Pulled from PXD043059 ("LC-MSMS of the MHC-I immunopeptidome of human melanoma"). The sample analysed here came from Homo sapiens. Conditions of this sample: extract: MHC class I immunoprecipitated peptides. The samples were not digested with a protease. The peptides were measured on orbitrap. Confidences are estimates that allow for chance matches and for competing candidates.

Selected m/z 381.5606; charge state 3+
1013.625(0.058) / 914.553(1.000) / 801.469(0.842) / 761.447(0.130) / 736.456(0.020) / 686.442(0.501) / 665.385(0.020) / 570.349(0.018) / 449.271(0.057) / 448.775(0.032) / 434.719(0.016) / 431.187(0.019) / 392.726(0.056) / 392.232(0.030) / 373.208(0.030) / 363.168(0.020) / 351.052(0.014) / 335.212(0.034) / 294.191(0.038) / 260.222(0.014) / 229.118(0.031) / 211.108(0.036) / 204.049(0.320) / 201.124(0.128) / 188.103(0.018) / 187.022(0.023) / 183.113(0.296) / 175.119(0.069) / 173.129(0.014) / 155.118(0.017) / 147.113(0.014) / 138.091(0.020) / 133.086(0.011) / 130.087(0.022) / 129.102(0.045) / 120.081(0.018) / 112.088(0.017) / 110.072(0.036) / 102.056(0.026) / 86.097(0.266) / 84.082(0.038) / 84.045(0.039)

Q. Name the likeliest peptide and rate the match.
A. EVLDVQKRR
Conf.: firm, 99%
Runners-up: none

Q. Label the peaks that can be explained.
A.
84.05  immonium E-H2O
84.08  immonium K-NH3
86.10  immonium L/I
102.06  a(1)
112.09  immonium R-NH3
175.12  y(1)
201.12  a(2)
211.11  b(2)-H2O
229.12  b(2)
294.19  y(4) 2+
335.21  y(5)-NH3 2+
392.23  y(6)-H2O 2+
392.73  y(6)-NH3 2+
448.78  y(7)-H2O 2+
449.27  y(7)-NH3 2+
570.35  y(4)-NH3
686.44  y(5)
801.47  y(6)
914.55  y(7)
1013.63  y(8)

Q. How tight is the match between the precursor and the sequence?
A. theoretical_mz=381.5595; error=+2.8 ppm.

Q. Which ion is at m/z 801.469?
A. mz=801.469; ion=y(6); description=the last 6 residues (DVQKRR), charge 1+

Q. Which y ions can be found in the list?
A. y1, y4, y5, y6, y7 and y8.